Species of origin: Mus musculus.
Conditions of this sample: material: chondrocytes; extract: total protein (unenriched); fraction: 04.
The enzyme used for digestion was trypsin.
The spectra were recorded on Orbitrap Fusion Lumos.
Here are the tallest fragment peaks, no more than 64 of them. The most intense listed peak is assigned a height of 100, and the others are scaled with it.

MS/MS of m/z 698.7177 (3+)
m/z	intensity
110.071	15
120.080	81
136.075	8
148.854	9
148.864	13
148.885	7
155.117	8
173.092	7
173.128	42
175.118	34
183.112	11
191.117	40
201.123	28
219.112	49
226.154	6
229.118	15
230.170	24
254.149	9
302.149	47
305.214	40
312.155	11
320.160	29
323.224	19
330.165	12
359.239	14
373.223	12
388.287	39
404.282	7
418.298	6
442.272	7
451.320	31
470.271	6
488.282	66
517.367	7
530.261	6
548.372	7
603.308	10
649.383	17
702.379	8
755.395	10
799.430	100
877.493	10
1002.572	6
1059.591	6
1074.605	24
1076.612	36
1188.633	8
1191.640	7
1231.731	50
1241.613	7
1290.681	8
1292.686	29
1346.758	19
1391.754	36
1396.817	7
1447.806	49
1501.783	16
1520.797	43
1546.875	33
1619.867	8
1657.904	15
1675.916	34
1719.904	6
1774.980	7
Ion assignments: 175.118 is y1, 359.239 is y3, 488.282 is y4, 603.308 is y5, 702.379 is y6, 799.430 is y7, 1231.731 is y8, 1346.758 is y9, 1447.806 is y10, 1546.875 is y11, 1675.916 is y12, 1774.980 is y13, 219.112 is b2, 320.160 is b3, 470.271 is y4-H2O, 1657.904 is y12-H2O, 302.149 is b3-H2O, 530.261 is b5-H2O, 191.117 is a2, 173.092 is AT internal, 173.128 is TV-CO internal, 183.112 is TV-H2O internal, 201.123 is TV internal, 229.118 is VE internal, 312.155 is PVD internal, 330.165 is TVE internal, 649.383 is TDK(tmtpro) internal, 120.080 is Imm-F, 305.214 is whole tag
Possible identities:
  FATVEVTDK(tmtpro)PVDEALR	near certain, 99%
Modifications: a TMTpro tag on K9; Theoretical neutral mass: 2093.1329 Da; Precursor error: -0.8 ppm; Share of listed intensity explained: 64%; Measured neutral mass: 2093.131 Da